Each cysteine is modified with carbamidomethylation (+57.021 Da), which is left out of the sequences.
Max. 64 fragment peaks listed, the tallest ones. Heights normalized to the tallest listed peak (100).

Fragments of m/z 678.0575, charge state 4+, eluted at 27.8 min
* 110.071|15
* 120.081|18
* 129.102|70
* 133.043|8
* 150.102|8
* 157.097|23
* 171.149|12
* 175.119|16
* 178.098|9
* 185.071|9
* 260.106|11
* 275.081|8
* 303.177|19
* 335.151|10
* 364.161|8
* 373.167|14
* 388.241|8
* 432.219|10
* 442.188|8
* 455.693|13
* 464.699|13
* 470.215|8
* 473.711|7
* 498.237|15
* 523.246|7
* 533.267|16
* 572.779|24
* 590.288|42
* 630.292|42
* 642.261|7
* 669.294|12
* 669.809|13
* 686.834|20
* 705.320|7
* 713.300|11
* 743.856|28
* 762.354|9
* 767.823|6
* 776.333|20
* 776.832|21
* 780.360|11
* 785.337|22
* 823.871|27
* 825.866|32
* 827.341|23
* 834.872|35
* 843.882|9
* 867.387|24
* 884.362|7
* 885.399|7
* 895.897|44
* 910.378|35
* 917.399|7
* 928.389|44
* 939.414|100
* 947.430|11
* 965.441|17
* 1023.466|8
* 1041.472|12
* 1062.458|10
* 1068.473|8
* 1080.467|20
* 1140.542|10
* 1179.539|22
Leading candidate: FNAHGDANTIVCNSKDGGAW[+3.9949]GTEQR (fairly confident, 90%)
Explained intensity: 48% | Backbone bonds with an ion: 16 of 24 | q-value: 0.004 | Measured neutral mass: 2708.201 Da | Stretches of unproven order: F1-H4, G5-D6, N13-K15, G17-A19
Annotated peaks: 110.071: imm H, 120.081: imm F, 133.043: imm C(cam), 175.119: y1, 260.106: internal VC, 275.081: internal CN, 303.177: y2, 432.219: y3, 455.693: b9-18^2, 464.699: b9^2, 470.215: b4, 533.267: y4, 590.288: y5, 642.261: b6, 705.320: y13^2, 713.300: b7, 762.354: y6-18, 776.333: y14-18^2, 776.832: y14-18^2 iso1, 780.360: y6, 785.337: y14^2, 825.866: y15-18^2, 827.341: b8, 834.872: y15^2, 910.378: b9-18, 928.389: b9, 947.430: y9-18, 965.441: y9, 1023.466: b10-18, 1041.472: b10, 1062.458: y10-18, 1080.467: y10, 1140.542: b11

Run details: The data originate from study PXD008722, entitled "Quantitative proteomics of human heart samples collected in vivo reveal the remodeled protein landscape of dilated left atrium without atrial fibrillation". The sample analysed here came from Homo sapiens. Recorded for this sample: material: right atrium biopsy; clinical group: mitral valve regurgitation; fraction: 10. Digestion of the proteins employed trypsin. Tandem mass spectra were obtained on Q Exactive by means of HCD fragmentation.